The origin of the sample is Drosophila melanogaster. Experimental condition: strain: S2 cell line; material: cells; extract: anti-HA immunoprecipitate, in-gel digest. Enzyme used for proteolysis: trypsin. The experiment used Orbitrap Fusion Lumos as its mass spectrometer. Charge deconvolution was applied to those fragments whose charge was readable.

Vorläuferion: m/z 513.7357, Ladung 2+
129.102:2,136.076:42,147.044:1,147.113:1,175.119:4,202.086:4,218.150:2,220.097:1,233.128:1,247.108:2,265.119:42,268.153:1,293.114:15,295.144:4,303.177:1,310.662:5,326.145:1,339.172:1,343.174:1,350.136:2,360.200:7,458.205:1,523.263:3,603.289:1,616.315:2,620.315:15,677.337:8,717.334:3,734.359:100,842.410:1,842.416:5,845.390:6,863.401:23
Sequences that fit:
  YEGGPYGQR 0.99
Modified residues: none
Calculated mass: 1025.4567 Da
Mass error: +0.2 ppm
Precursor neutral mass: 1025.457 Da
Residues the ladder does not order: none
Peak labels: 175.119: y1 +R | 303.177: y2 +Q | 360.200: y3 +G | 523.263: y4 +Y | 620.315: y5 +P | 310.662: y5++ | 677.337: y6 +G | 339.172: y6++ | 734.359: y7 +G | 863.401: y8 +E | 293.114: b2 +YE | 350.136: b3 +G | 343.174: y3-NH3 | 603.289: y5-NH3 | 717.334: y7-NH3 | 845.390: y8-H2O | 265.119: a2 | 136.076: immonium Y